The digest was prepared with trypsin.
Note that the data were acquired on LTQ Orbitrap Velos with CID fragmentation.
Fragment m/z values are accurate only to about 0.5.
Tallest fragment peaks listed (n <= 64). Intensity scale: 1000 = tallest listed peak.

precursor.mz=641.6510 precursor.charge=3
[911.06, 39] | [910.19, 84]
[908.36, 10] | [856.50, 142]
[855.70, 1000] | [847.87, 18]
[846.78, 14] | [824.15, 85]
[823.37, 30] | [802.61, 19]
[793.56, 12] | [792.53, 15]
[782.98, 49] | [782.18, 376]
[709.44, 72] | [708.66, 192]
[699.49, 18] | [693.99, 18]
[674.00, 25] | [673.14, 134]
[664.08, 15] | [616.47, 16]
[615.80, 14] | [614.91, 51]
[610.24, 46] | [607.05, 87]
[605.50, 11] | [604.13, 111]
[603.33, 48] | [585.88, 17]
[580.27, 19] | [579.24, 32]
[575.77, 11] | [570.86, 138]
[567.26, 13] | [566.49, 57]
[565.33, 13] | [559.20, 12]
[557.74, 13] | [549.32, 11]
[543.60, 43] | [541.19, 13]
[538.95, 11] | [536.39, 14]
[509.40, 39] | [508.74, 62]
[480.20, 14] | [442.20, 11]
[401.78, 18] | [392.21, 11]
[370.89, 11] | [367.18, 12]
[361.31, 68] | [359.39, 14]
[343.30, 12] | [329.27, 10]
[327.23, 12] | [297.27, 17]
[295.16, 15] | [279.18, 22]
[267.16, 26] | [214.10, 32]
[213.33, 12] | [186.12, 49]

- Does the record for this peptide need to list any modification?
  Yes. The peptide carries the following: oxidation on M3.

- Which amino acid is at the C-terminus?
  Residue: arginine (R).

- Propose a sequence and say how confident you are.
  1. NVM[Oxidation]FANVDVDSARELAR (99%)

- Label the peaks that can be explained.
  186.12 [a2], 214.10 [b2], 361.31 [b3], 508.74 [y9++], 566.49 [y10++], 570.86 [y15+++], 579.24 [b5], 607.05 [y11-H2O++], 673.14 [y12++], 708.66 [y13++], 782.18 [y14++], 855.70 [y15++]